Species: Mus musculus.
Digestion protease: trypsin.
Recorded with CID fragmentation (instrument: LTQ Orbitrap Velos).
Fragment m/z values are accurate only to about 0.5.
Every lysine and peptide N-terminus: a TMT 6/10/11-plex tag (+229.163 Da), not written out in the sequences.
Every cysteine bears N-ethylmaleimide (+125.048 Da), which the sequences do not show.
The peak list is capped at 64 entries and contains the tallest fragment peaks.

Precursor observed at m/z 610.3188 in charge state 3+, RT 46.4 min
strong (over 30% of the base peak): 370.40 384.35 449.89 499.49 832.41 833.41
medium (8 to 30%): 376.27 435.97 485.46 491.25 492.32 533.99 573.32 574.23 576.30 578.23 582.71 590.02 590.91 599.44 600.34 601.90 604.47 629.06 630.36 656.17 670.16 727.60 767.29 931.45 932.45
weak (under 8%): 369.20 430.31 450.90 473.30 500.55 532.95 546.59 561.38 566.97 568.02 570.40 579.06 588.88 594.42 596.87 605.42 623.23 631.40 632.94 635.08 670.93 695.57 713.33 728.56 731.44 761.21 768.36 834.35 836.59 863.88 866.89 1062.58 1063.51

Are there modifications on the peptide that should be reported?
No.

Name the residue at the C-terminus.
Lysine (K)

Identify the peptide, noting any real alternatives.
DIDGHMVCLDK
Confidence: high

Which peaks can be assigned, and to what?
384.35 = b5(2+), 449.89 = b6(2+), 499.49 = b7(2+), 832.41 = y4, 491.25 = y2, 931.45 = y5, 573.32 = b3, 629.06 = y8(2+), 727.60 = b10(2+), 670.16 = b9(2+), 376.27 = y1, 767.29 = b5, 630.36 = b4, 492.32 = y2 M+1, 473.30 = y2-H2O, 768.36 = b5 M+1, 1062.58 = y6, 631.40 = b4 M+1, 430.31 = a2, 1063.51 = y6 M+1

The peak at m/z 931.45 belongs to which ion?
m/z 931.45 is identified as y5, representing the last 5 residues (VCLDK), charge 1+.